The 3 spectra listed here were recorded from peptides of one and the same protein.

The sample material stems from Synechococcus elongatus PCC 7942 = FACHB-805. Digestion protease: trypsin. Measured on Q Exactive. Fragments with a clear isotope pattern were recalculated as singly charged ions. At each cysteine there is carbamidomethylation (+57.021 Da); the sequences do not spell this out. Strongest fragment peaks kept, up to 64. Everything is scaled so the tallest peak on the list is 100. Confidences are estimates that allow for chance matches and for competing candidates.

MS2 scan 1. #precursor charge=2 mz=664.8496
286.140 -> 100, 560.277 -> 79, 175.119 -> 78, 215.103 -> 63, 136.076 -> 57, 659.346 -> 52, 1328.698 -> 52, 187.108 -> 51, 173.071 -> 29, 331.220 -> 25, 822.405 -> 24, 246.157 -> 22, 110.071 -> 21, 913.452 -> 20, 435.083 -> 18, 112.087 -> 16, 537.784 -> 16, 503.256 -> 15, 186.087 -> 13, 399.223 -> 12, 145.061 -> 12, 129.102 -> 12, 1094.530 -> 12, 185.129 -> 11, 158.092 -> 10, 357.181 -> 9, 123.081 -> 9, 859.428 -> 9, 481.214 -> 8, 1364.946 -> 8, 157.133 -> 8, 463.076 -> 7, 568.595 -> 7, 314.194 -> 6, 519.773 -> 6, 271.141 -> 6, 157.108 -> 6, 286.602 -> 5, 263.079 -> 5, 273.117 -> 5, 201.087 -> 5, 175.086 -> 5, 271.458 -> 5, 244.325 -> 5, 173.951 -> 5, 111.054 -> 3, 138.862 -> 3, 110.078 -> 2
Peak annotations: 175.12 y1 +R; 331.22 y2 +R; 215.10 b2 +DV; 286.14 b3 +A; 399.22 b4 +I; 157.11 y1-H2O; 158.09 y1-NH3; 314.19 y2-NH3; 913.45 y8-NH3; 187.11 a2; 1328.70 parent; 271.14 int AQA; 112.09 immonium R-NH3
Proposed sequence: DVAIAQAEAERR [high, 99%]

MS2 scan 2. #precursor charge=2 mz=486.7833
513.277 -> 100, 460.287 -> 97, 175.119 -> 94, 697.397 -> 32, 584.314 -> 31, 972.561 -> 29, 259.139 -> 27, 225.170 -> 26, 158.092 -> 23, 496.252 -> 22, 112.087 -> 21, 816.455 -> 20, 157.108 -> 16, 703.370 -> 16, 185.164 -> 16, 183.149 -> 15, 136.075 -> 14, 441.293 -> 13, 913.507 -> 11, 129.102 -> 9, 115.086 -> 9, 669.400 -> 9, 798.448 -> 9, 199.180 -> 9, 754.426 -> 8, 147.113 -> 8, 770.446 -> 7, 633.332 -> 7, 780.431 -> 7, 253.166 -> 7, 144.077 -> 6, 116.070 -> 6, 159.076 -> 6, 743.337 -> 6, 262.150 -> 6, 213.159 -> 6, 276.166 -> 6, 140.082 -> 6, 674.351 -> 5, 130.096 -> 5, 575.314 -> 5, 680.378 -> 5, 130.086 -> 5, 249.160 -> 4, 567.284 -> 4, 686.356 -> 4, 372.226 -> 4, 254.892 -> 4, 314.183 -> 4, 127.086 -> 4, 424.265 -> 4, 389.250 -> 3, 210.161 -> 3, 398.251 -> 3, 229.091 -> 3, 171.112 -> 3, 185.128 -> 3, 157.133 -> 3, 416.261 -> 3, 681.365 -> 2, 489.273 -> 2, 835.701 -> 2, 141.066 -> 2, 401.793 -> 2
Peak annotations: 175.12 y1 +R; 276.17 y2 +T; 389.25 y3 +L; 460.29 y4 +A; 575.31 y5 +D; 703.37 y6 +Q; 816.46 y7 +I; 398.25 b3 +RIQ; 513.28 b4 +D; 584.31 b5 +A; 697.40 b6 +L; 798.45 b7 +T; 157.11 y1-H2O; 158.09 y1-NH3; 259.14 y2-NH3; 372.23 y3-NH3; 253.17 b2-NH3; 496.25 b4-NH3; 567.28 b5-NH3; 780.43 b7-H2O; 669.40 a6; 770.45 a7; 972.56 parent; 157.13 int AL-CO; 185.13 int AL; 112.09 immonium R-NH3
Proposed sequence: RIQDALTR [high, 99%]

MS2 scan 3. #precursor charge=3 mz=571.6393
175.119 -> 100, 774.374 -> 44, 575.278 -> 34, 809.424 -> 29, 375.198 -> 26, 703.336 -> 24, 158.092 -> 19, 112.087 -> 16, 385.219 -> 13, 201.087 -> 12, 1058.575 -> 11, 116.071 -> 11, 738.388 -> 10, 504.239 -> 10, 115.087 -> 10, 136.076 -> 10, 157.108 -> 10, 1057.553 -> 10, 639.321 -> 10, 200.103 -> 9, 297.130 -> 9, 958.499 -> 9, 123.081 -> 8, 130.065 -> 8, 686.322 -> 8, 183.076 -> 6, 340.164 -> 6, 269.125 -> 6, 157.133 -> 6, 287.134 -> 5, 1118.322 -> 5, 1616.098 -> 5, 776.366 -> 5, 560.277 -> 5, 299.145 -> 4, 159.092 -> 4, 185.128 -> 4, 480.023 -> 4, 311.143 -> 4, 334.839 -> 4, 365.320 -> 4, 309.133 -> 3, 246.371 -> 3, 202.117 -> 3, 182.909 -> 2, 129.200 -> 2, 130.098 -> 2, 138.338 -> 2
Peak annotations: 175.12 y1 +R; 375.20 y3 +AE; 504.24 y4 +E; 575.28 y5 +A; 703.34 y6 +Q; 774.37 y7 +A; 958.50 y9 +AI; 1057.55 y10 +V; 385.22 b3 +RID; 157.11 y1-H2O; 158.09 y1-NH3; 287.13 y2-NH3; 639.32 b5-NH3; 738.39 b6-NH3; 809.42 b7-NH3; 157.13 int AI-CO; 183.08 int AE-H2O; 185.13 int AI; 200.10 int AQ; 201.09 int AE; 112.09 immonium R-NH3
Proposed sequence: RIDRDVAIAQAEAER [high, 99%]

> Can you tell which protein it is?
Band 7 protein (SEA0027, Q54704).

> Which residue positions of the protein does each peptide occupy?
RIDRDVAIAQAEAER (233-247), DVAIAQAEAERR (237-248), RIQDALTR (248-255).

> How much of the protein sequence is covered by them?
A total of 23 of 414 residues (6%).